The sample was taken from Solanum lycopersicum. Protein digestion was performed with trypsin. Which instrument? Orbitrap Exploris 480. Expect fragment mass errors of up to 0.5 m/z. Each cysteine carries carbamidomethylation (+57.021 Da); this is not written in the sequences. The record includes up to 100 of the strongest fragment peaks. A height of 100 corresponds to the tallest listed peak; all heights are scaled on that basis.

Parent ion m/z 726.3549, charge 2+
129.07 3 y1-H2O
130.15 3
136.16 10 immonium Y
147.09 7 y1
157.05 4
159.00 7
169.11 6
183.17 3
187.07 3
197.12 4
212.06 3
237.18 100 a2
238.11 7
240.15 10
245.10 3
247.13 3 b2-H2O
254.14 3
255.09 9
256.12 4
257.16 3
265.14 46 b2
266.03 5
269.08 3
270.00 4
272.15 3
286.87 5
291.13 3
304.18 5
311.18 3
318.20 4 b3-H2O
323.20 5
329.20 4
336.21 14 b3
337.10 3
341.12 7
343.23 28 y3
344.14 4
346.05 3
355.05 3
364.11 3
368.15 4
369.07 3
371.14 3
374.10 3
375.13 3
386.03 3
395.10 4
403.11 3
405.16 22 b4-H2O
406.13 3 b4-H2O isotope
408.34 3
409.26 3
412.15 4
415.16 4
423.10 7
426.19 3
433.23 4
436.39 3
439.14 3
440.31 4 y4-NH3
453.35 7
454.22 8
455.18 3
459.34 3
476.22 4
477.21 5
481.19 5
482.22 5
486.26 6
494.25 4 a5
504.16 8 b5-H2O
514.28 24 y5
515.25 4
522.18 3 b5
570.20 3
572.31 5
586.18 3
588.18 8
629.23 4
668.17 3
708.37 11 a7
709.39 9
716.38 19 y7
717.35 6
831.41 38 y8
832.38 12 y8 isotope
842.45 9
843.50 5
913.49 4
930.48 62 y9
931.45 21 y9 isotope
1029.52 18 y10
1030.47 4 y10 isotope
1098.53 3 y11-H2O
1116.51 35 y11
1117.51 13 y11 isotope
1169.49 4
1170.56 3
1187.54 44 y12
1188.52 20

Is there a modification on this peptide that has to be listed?
The answer is no.

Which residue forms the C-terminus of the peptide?
Lysine, i.e. K.

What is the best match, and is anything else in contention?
{"TYASVVDSDGNPVK": "99%"}